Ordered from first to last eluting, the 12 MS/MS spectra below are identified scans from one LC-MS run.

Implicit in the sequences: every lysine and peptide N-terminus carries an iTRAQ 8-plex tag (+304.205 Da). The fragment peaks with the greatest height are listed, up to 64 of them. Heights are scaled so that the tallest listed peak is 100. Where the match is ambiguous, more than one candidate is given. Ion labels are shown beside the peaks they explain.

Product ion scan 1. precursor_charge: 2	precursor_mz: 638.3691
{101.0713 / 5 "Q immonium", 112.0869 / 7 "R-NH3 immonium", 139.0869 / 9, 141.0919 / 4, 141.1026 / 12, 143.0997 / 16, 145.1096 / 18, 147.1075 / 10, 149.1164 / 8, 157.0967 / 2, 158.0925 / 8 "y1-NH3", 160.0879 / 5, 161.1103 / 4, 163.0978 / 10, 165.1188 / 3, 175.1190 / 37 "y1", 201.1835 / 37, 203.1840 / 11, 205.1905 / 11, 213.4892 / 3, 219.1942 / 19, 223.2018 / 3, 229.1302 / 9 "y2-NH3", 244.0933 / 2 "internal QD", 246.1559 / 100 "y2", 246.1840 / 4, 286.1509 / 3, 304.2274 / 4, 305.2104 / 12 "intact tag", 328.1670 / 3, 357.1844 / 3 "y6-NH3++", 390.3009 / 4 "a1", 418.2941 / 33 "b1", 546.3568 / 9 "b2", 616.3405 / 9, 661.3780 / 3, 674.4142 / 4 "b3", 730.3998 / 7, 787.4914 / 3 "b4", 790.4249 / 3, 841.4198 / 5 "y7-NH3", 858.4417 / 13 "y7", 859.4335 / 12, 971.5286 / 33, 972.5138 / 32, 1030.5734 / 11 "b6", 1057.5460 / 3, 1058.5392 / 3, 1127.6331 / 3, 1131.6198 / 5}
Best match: LQQIQDAR
Confidence: firm, 98%
Other candidates: none close
Formula: C47[13C]7H94N17[15N]O17; Intensity explained: 46%

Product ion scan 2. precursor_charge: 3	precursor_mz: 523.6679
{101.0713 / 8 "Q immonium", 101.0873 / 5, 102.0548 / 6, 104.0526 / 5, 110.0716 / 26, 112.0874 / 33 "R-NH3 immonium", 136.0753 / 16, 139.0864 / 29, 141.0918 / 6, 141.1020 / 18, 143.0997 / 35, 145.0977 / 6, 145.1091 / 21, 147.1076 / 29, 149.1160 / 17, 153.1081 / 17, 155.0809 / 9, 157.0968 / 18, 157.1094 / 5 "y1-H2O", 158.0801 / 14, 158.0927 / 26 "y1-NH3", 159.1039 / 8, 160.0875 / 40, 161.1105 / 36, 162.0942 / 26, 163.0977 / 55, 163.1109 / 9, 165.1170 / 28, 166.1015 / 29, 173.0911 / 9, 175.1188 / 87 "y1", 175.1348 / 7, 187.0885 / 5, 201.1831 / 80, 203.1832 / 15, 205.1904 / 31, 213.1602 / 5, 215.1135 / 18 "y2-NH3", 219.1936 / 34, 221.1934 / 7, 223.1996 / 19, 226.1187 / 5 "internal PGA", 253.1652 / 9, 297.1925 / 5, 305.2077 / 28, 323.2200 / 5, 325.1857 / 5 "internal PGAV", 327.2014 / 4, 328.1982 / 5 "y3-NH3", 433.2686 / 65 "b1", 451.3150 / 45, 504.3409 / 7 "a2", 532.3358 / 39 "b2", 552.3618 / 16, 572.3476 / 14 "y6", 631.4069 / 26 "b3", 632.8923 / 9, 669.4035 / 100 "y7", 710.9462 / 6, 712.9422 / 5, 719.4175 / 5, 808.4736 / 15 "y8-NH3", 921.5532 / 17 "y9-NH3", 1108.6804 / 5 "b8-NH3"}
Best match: QVVIRPGAVLGR
Confidence: firm, 99%
Other candidates: none close
Formula: C63[13C]7H125N22[15N]O17; Intensity explained: 36%

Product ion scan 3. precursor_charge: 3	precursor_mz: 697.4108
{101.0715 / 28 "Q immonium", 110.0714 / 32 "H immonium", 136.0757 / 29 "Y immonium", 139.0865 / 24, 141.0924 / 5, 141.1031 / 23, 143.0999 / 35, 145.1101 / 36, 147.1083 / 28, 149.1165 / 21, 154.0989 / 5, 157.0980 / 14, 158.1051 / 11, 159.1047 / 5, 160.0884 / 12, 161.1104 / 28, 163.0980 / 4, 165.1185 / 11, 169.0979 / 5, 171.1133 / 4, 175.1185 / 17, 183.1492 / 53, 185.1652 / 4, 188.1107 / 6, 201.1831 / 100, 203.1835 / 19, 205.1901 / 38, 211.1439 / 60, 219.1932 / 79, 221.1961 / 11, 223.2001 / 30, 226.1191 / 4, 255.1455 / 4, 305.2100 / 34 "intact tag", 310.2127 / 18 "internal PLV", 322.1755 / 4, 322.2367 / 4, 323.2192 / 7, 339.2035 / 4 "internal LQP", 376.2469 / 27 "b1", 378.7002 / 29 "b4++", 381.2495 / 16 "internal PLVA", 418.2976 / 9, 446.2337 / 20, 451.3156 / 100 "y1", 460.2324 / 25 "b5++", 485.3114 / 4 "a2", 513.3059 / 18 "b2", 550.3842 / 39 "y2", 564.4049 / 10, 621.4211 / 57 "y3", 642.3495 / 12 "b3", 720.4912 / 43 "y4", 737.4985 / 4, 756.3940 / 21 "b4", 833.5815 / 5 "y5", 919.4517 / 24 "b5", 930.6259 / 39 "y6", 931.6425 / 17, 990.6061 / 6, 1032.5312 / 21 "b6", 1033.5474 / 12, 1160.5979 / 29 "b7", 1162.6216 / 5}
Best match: AHENYLQPLVAVK
Confidence: firm, 99%
Other candidates: none close
Formula: C82[13C]14H156N24[15N]2O25; Intensity explained: 45%

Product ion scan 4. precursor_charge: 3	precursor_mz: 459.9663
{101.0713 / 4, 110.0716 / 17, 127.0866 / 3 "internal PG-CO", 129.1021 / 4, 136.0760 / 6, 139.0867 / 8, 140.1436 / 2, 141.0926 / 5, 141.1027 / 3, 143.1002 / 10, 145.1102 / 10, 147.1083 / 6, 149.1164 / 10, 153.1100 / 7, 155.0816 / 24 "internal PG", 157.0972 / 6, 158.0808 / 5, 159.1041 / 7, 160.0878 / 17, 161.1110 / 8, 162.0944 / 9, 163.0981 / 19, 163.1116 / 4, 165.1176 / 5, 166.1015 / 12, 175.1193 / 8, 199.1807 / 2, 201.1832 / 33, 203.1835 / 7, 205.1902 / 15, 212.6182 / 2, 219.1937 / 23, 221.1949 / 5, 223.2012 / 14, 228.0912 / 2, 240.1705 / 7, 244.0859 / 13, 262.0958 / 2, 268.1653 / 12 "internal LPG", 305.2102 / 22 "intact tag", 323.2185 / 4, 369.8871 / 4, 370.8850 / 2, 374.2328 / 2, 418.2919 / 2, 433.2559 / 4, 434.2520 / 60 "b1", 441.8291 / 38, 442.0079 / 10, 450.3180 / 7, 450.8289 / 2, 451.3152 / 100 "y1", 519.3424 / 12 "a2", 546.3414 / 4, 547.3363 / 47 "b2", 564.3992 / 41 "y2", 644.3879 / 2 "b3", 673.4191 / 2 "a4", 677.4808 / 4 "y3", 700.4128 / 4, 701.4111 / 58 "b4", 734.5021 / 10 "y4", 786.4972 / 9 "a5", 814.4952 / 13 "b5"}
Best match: ELPGLLK
Confidence: good, 95%
Other candidates: none close
Formula: C50[13C]14H112N14[15N]2O16; Intensity explained: 51%

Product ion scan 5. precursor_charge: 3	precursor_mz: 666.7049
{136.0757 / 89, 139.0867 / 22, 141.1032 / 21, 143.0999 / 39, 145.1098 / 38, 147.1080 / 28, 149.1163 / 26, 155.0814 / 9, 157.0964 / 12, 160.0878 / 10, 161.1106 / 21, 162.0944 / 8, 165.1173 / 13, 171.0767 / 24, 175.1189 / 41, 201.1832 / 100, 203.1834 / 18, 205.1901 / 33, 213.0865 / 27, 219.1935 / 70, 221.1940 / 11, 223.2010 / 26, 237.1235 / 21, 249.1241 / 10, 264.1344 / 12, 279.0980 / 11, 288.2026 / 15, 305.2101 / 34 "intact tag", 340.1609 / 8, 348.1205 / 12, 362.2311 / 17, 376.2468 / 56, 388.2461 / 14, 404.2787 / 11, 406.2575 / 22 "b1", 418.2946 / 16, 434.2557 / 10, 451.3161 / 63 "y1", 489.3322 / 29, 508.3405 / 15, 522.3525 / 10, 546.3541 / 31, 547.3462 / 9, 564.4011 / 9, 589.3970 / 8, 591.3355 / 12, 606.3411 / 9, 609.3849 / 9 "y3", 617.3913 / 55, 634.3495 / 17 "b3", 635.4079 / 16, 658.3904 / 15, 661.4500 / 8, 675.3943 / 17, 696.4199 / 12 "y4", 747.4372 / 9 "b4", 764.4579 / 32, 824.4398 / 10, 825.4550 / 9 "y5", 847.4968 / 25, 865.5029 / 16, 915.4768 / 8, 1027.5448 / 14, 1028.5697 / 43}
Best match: TPMITPDLESGTK
Confidence: good, 90%
Other candidates: none close
Formula: C73[13C]14H148N20[15N]2O28S; Intensity explained: 12%

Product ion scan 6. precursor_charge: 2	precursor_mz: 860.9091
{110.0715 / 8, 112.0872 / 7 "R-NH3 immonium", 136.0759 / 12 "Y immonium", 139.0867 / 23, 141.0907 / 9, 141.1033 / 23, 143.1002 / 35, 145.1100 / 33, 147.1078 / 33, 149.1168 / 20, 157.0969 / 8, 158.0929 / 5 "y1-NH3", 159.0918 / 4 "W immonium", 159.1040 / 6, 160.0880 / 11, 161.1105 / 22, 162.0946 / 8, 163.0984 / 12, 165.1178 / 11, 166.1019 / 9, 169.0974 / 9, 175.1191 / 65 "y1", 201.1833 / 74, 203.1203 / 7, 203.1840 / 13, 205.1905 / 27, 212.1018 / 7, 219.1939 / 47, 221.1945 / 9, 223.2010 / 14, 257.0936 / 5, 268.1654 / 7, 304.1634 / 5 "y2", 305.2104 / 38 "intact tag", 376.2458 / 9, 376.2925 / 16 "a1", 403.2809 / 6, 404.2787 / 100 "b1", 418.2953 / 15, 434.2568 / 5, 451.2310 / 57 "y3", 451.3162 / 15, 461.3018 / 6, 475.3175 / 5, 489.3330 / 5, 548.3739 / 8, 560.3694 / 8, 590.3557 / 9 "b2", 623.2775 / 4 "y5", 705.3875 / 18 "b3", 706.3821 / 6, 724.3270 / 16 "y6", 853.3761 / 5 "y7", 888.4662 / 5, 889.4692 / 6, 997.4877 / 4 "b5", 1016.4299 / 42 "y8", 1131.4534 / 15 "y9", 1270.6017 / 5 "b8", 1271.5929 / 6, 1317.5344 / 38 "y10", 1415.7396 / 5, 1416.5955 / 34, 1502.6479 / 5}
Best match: VWDYETGDFER
Confidence: firm, 99%
Other candidates: none close
Formula: C71[13C]7H109N18[15N]O25; Intensity explained: 42%

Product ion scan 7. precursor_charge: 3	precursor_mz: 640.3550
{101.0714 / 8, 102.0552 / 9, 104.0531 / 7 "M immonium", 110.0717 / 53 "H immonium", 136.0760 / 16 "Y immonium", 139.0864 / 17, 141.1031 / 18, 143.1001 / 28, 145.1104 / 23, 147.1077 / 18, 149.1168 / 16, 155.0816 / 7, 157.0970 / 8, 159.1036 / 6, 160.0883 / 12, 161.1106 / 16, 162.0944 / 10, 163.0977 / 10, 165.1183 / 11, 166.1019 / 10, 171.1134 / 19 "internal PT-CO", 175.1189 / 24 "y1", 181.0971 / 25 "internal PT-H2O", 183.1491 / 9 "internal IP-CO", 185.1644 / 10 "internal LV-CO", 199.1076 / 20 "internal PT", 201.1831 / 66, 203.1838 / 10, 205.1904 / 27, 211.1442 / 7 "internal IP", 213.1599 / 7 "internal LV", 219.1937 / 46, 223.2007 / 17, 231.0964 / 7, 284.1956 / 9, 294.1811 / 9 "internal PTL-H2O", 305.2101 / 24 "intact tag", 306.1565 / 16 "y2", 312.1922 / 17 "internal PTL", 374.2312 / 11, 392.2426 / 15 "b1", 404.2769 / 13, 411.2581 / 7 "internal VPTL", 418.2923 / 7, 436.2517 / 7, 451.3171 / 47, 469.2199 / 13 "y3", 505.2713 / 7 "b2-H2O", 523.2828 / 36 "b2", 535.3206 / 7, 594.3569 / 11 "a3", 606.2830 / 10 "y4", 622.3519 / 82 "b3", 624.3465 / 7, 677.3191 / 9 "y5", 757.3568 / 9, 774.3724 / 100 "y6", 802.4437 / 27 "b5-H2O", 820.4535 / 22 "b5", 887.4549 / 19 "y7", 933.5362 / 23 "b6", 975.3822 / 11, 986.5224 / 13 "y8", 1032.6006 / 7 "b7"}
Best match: SMVPTLVIPAHYMR
Confidence: firm, 99%
Other candidates: none close
Formula: C80[13C]7H143N22[15N]O21S2; Intensity explained: 56%

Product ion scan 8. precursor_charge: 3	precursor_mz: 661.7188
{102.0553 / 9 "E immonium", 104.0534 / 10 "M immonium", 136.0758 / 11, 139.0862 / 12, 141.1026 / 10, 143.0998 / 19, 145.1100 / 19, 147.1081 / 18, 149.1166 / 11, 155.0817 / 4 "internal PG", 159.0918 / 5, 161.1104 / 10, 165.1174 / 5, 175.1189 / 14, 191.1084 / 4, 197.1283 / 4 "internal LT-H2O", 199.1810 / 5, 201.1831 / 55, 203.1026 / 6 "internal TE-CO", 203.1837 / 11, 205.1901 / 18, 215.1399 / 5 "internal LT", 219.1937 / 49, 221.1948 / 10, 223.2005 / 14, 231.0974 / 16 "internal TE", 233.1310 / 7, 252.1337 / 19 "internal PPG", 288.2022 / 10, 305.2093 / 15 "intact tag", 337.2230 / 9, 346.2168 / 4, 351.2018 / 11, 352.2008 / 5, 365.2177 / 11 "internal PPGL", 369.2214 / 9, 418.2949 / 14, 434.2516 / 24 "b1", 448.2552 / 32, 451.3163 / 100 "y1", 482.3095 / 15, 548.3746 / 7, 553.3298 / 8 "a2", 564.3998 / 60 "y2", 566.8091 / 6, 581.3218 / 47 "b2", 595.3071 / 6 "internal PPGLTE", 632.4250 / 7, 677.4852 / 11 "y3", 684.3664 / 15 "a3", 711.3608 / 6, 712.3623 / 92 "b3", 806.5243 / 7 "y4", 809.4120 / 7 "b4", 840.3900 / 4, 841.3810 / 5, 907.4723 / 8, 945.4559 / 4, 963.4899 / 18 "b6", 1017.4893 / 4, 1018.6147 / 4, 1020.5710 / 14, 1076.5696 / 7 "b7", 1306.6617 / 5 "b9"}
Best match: EFMPPGLTEIIK
Confidence: firm, 99%
Other candidates: none close
Formula: C78[13C]14H151N19[15N]2O24S; Intensity explained: 51%

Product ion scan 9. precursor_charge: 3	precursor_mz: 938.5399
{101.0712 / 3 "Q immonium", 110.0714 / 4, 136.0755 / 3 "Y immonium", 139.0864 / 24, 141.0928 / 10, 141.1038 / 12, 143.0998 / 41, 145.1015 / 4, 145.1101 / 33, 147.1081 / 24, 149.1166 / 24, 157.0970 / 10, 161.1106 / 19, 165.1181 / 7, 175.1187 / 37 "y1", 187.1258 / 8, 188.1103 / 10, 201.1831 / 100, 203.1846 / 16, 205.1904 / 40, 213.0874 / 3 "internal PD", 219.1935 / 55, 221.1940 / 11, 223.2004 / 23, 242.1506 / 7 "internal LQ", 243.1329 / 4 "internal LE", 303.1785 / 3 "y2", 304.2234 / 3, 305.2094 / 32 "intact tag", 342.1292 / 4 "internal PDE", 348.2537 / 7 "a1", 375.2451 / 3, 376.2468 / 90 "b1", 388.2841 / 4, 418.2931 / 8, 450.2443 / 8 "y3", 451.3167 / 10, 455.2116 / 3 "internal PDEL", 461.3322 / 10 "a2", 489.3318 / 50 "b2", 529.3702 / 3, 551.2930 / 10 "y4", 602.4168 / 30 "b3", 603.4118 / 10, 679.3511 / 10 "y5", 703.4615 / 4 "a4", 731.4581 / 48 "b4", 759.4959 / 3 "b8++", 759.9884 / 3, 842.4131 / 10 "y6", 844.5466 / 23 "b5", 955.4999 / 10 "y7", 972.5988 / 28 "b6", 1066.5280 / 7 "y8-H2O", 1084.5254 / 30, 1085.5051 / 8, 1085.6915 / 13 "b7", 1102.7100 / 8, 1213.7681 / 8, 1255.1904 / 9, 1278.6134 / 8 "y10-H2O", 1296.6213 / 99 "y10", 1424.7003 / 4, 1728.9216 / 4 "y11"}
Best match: ALLELQLKPDELYQTFQR
Confidence: firm, 99%
Other candidates: none close
Formula: C115[13C]14H209N31[15N]2O36; Intensity explained: 49%

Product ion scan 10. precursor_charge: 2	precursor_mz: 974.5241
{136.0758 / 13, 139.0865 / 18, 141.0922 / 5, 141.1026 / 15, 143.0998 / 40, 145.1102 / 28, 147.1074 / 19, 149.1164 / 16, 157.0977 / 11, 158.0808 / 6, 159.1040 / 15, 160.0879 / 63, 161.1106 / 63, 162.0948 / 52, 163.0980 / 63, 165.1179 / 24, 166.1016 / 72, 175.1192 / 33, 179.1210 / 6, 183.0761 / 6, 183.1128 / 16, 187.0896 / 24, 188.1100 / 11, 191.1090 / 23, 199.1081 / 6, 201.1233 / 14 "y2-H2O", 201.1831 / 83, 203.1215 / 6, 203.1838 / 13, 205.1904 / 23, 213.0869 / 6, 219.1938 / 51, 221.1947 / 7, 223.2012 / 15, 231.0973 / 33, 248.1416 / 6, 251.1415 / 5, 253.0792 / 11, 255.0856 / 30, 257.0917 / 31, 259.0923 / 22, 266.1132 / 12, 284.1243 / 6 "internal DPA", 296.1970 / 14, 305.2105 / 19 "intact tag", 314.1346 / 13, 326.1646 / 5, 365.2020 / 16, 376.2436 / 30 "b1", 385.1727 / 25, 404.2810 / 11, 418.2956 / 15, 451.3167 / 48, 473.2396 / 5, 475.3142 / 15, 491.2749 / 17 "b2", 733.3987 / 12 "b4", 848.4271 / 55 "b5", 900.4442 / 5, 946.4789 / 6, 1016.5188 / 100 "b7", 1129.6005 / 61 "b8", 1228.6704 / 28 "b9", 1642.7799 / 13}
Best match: ADIEDPAIVTEATVIS
Confidence: good, 90%
Other candidates: none close
Formula: C78[13C]7H142N19[15N]O31; Intensity explained: 22%

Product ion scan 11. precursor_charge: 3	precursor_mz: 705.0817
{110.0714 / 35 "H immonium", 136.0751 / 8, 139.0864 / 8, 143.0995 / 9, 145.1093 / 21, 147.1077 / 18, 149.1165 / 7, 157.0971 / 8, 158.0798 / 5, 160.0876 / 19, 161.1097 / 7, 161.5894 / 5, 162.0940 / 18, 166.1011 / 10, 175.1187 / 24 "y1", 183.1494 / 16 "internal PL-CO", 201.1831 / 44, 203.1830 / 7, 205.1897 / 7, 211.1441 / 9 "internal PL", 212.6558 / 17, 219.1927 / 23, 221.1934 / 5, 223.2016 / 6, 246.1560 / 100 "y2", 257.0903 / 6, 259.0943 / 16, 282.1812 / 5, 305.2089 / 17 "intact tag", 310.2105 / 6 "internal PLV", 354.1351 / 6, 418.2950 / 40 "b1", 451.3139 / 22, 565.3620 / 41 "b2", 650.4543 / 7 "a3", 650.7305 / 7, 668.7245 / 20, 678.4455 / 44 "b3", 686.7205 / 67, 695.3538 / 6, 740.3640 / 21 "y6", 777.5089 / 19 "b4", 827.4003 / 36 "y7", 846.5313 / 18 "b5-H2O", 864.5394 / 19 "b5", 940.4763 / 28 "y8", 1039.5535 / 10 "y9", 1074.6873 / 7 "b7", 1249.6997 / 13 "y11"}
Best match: LFLVSPLVISHEIDAR
Confidence: firm, 99%
Other candidates: none close
Formula: C91[13C]7H161N24[15N]O26; Intensity explained: 56%

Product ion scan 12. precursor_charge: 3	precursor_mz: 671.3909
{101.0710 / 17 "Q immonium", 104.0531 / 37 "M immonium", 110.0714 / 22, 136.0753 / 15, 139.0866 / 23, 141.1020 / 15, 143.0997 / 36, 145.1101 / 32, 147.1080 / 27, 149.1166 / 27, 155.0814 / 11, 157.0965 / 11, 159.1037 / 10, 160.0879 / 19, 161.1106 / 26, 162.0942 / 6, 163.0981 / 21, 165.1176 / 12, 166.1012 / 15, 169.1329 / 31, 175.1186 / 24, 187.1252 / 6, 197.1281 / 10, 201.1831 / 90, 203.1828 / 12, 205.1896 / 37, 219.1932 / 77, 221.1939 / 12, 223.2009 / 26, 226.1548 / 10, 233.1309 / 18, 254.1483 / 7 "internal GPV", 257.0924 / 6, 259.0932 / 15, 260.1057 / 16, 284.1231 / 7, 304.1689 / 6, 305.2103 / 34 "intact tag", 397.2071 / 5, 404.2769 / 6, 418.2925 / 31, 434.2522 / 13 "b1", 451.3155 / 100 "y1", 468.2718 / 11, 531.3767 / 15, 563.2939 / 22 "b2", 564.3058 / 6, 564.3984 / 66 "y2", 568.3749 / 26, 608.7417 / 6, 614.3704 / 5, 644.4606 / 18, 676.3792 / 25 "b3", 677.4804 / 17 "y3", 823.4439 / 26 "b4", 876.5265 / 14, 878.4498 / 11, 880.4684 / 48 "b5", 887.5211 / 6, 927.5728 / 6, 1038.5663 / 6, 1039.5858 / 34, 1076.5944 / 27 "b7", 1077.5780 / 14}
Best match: EEIFGPVMQILK
Confidence: firm, 99%
Other candidates: none close
Formula: C79[13C]14H154N20[15N]2O24S; Intensity explained: 32%

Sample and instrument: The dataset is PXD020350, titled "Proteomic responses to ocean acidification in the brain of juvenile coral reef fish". The sample under study is from Acanthochromis polyacanthus. Conditions of this sample: material: whole brain; time: juvenile, 5 weeks old; extract: protein, tryptic peptides, SCX fractionated; mixed channels: control and elevated CO2 (short-term, long-term, inter-generational) for sensitive and tolerant parental phenotypes. The sample was digested using trypsin. Instrument used: Q Exactive HF.